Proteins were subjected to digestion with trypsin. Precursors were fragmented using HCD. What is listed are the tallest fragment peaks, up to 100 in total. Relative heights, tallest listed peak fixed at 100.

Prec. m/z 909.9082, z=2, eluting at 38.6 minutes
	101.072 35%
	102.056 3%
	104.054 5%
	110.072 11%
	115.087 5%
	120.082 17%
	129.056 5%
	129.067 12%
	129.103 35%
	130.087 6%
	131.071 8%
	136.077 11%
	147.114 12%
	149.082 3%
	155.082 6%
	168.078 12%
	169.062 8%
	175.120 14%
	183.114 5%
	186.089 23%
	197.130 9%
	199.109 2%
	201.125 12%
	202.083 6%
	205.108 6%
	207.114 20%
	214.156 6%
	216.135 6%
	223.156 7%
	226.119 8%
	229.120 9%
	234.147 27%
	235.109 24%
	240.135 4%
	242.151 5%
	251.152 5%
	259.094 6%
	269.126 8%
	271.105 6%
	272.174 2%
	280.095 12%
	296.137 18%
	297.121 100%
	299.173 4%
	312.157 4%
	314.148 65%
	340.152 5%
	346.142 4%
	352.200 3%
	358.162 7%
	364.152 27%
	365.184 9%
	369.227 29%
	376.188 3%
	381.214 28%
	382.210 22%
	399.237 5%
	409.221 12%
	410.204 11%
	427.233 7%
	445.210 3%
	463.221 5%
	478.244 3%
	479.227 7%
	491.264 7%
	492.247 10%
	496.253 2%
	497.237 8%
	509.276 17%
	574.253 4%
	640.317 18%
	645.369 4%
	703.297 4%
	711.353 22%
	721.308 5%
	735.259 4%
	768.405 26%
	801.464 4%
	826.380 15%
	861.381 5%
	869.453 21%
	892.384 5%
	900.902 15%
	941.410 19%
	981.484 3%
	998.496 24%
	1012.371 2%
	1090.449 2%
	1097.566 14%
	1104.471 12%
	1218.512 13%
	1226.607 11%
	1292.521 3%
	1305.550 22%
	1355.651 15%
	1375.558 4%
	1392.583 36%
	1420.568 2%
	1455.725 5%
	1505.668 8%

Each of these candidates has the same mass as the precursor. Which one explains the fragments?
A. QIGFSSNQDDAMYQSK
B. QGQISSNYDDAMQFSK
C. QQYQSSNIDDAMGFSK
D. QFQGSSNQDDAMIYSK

QGQISSNYDDAMQFSK, candidate B.

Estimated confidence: almost certain
Explained peaks:
m/z 297.12: b3-NH3
m/z 314.15: b3
m/z 1392.58: y12
m/z 101.07: a1
m/z 129.10: y1-H2O
m/z 381.21: y3
m/z 234.15: y2
m/z 235.11: internal-FS
m/z 186.09: b2
m/z 1305.55: y11
m/z 711.35: y6
m/z 207.11: internal-FS-CO
m/z 941.41: y8
m/z 296.14: b3-H2O
m/z 640.32: y5
m/z 509.28: y4
m/z 120.08: imm(F)
m/z 826.38: y7
m/z 900.90: precursor-H2O^2
m/z 1218.51: y10
m/z 409.22: b4-H2O
m/z 147.11: y1
m/z 201.13: internal-IS
m/z 168.08: b2-H2O
m/z 1104.47: y9
m/z 136.08: imm(Y)
m/z 410.20: b4-NH3
m/z 492.25: y4-NH3
m/z 1505.67: y13
m/z 169.06: b2-NH3
m/z 497.24: b5-NH3
m/z 427.23: b4
m/z 491.26: y4-H2O
m/z 202.08: internal-SN
m/z 216.14: y2-H2O
m/z 214.16: internal-QI-CO
m/z 130.09: y1-NH3
m/z 104.05: imm(M)
m/z 242.15: internal-QI
m/z 399.24: a4
m/z 861.38: b8-NH3
m/z 183.11: internal-IS-H2O
m/z 1375.56: y12-NH3
m/z 299.17: internal-GQI
m/z 1292.52: b12-H2O
m/z 496.25: b5-H2O
m/z 1090.45: b10-H2O